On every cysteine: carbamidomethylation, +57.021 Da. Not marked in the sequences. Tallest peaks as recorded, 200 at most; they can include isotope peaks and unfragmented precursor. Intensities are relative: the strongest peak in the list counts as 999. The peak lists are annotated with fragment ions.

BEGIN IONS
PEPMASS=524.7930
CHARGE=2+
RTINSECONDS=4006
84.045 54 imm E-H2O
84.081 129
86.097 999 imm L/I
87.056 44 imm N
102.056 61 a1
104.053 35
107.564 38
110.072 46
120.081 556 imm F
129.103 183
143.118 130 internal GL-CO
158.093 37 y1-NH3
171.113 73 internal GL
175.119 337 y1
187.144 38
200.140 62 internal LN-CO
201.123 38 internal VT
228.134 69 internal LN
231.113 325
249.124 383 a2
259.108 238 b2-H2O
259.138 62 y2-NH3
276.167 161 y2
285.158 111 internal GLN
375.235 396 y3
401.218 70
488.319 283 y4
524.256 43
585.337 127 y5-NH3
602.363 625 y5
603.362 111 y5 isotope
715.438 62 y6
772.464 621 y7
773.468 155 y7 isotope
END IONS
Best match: EFGLNIVTR
Certainty: near certain
Could also be: none
Mods: none; Elemental formula: C47H77N13O14; Monoisotopic mass: 1047.5713 Da; Error: +0.1 ppm; Intensity explained: 86%; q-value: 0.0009; Neutral mass: 1047.571 Da; Order not shown by the fragments: E1-F2

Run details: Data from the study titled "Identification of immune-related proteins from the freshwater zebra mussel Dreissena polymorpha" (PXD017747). The sample was obtained from Dreissena polymorpha. The proteins were cleaved with trypsin. Measurements were performed with Q Exactive HF as the instrument.